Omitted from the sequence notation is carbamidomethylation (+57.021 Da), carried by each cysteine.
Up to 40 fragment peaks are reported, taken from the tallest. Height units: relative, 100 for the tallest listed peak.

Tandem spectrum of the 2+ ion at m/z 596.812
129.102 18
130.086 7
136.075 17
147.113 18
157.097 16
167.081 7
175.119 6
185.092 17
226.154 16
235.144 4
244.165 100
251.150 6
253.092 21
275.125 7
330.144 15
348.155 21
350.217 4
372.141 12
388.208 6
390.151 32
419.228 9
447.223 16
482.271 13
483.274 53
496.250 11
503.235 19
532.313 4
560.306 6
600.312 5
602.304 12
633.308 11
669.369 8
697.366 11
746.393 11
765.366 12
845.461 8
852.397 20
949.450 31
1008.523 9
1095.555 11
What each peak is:
m/z 244.17: y2
m/z 390.15: int HHD
m/z 949.45: b8
m/z 348.16: b3
m/z 253.09: int HD
m/z 503.24: int LHHD
m/z 147.11: y1
m/z 129.10: y1-H2O
m/z 136.08: imm(Y)
m/z 185.09: b2
m/z 226.15: y2-H2O
m/z 447.22: b4
m/z 157.10: a2
m/z 330.14: b3-H2O
m/z 697.37: b6
m/z 633.31: y5
m/z 496.25: y4
m/z 746.39: y6
m/z 1095.56: y9
m/z 419.23: a4
m/z 1008.52: y8
m/z 845.46: y7
m/z 669.37: a6
m/z 130.09: y1-NH3
m/z 275.13: int HH
m/z 167.08: b2-H2O
m/z 560.31: b5
m/z 251.15: int LH
m/z 388.21: int LHH
m/z 532.31: a5
m/z 350.22: int VLH
What it could be: {"PSYVLHHDPK": 0.99}
Calculated monoisotopic mass: 1191.6037 Da
Explained intensity: 78%
Cleavages seen: 8 of 9
Species: Homo sapiens

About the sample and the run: The sample originates from Homo sapiens. Sample details: clinical group: histologically normal; time: fetal; material: liver; extract: basic reversed-phase peptide fractionation; method: basic reversed-phase fractionation, LTQ Orbitrap Elite; fraction: 22. The spectra were recorded with HCD fragmentation.